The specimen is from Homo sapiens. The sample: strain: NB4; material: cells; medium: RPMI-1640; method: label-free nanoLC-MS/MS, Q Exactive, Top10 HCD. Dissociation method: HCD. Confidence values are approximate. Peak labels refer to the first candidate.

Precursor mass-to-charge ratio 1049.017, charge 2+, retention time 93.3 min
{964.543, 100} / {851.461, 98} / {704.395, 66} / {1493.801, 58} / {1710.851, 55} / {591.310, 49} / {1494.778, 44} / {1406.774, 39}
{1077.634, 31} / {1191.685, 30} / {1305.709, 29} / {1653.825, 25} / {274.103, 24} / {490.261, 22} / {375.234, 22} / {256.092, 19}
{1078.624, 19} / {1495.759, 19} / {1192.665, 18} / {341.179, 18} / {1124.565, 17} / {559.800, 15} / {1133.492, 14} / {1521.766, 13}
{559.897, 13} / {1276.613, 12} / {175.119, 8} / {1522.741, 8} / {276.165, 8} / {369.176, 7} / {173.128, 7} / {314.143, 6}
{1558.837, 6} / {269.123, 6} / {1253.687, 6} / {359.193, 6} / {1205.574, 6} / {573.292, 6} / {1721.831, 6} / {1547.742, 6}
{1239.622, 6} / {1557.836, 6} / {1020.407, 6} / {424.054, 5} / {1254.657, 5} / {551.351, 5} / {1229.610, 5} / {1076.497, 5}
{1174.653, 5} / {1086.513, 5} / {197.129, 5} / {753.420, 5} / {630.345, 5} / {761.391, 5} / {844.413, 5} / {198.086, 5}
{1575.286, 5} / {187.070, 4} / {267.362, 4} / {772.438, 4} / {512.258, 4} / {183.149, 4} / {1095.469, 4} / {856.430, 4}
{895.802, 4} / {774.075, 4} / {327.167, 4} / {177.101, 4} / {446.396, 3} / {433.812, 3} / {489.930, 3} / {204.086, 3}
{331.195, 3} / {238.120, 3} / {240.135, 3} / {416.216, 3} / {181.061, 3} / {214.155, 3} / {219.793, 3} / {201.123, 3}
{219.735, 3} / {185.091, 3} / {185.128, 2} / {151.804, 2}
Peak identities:
m/z 964.543: y8
m/z 851.461: y7
m/z 704.395: y6
m/z 1493.801: y13
m/z 1710.851: y15
m/z 591.310: y5
m/z 1406.774: y12
m/z 1077.634: y9
m/z 1191.685: y10
m/z 1305.709: y11
m/z 1653.825: y14
m/z 274.103: b3
m/z 490.261: y4
m/z 375.234: y3
m/z 256.092: b3-H2O
m/z 1133.492: b11
m/z 175.119: y1
m/z 276.165: y2
m/z 369.176: b4-H2O
m/z 173.128: SI-CO internal
m/z 573.292: y5-H2O
m/z 1020.407: b10
m/z 1174.653: y10-NH3
m/z 187.070: b2
m/z 201.123: SI internal
Interpretation: ADSIGC[+57.0215]STNNILFLTDVTR - high, 99%
PTMs: carbamidomethylation on C6
Elemental formula: C88H145N25O32S
Theoretical neutral mass: 2096.0208 Da
Bond coverage: 17 of 18
Species: Homo sapiens